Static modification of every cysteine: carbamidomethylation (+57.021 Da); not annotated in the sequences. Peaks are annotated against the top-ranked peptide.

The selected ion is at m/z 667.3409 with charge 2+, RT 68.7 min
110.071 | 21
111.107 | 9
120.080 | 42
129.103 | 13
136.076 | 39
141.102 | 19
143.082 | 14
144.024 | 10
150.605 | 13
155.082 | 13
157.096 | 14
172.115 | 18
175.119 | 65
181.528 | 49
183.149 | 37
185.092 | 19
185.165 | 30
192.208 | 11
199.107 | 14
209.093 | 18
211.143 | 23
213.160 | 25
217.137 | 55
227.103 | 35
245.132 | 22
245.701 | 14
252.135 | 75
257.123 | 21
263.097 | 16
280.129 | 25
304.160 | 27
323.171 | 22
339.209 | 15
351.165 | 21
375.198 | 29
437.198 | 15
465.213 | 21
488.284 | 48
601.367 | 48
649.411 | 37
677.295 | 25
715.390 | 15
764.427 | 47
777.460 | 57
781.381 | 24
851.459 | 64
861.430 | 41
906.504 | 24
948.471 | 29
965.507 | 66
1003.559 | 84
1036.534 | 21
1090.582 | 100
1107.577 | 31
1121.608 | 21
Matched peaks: {"175.119": "y1 +R", "304.160": "y2 +E", "375.198": "y3 +A", "488.284": "y4 +L", "601.367": "y5 +L", "764.427": "y6 +Y", "851.459": "y7 +S", "965.507": "y8 +N", "1036.534": "y9 +A", "1107.577": "y10 +A", "227.103": "b2 +EP", "948.471": "y8-17", "209.093": "b2-18", "280.129": "b3-18", "351.165": "b4-18", "465.213": "b5-18", "199.107": "a2", "257.123": "AAN internal", "136.076": "imm. Y"}
Ranking: {"EPAANSYLLAER": "confident"}
Formula: C58H92N16O20
Error: -0.1 ppm
Bonds covered: 10 of 11
Source protein: Protein-glutamine gamma-glutamyltransferase 2 (Tgm2, P21981)
Residues: 568-579
Residues whose order the peaks leave open: E1-P2

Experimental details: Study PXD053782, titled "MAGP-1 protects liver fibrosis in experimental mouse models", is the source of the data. Organism: Mus musculus. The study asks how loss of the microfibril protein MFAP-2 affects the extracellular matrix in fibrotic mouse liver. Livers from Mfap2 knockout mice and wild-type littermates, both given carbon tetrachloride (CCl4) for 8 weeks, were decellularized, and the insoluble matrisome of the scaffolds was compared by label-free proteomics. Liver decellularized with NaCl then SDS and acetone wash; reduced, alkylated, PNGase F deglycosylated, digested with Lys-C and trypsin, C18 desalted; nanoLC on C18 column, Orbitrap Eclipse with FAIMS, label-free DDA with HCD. Recorded for this sample: material: liver extracellular matrix scaffold; genotype: wild type (Mfap2+/+ littermate); treatment: carbon tetrachloride (CCl4) injection; time: 8 weeks of CCl4; extract: decellularized insoluble matrix, in-solution digest. The proteins were cleaved with trypsin. How were the ions fragmented? By HCD.